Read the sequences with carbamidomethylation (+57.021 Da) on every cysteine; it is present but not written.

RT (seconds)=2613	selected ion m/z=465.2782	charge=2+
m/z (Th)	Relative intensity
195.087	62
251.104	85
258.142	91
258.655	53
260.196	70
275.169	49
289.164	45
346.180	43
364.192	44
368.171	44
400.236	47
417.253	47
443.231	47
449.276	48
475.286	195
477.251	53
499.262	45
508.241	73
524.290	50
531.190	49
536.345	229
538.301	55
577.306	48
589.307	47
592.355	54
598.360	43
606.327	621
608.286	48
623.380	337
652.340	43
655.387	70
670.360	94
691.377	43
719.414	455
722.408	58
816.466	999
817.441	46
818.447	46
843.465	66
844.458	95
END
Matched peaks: 258.14 y2-NH3, 275.17 y2, 346.18 internal LMT, 443.23 internal PLMT, 475.29 y4, 538.30 b5-H2O, 589.31 y5-NH3, 606.33 y5, 655.39 b6, 670.36 internal PLMTVQ, 719.41 y6, 816.47 y7
Candidate peptides:
1. IPLMTVQK	confident
Modifications: none | Elemental formula: C42H76N10O11S | Calculated mass: 928.5416 Da | Error: +0.3 ppm | Matched intensity: 58% | Cleavages seen: 5 of 7 | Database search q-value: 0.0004
Probably co-isolated: SGYSLYIK [z=2] - 260.20 y2, 508.24 b5, 536.35 y4, 623.38 y5, 843.47 y7

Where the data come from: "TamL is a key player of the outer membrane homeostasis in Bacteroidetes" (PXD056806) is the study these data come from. The material is from Flavobacterium johnsoniae. Experimental condition: medium: CYE medium. Proteins were digested with trypsin. Spectra were acquired on timsTOF Pro.